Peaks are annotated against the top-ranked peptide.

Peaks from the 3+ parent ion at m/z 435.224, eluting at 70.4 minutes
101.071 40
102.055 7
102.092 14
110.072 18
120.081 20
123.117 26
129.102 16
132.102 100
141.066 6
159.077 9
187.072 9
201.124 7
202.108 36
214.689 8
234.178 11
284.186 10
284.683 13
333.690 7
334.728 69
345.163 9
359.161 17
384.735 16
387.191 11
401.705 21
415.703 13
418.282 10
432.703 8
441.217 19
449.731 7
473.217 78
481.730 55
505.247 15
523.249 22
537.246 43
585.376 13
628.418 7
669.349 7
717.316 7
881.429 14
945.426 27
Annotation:
* 132.102 = y1+
* 717.316 = b5+
* 359.161 = b5++
* 415.703 = b6++
* 945.426 = b7+
* 473.217 = b7++
* 537.246 = b8++
* 881.429 = b7-CH4SO+
* 101.071 = immonium Q
* 102.055 = immonium E
* 110.072 = immonium H
* 120.081 = immonium F
Best candidate: M[Oxidation]EHRFIDQVL
Confidence: confident
Modifications: oxidation on M1; Matched intensity: 46%; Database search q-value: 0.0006; Species: Homo sapiens; Observed mass: 1302.650 Da; Residues the ladder does not order: M1-F5

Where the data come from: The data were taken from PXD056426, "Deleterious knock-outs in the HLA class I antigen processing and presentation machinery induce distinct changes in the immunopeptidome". The biological material was derived from Homo sapiens. Recorded for this sample: strain: HAP1; material: cultured cells; extract: HLA class I immunopeptides (W6/32 immunoprecipitation). Proteolytic digestion was not part of the sample preparation. Instrument: Q Exactive HF, HCD.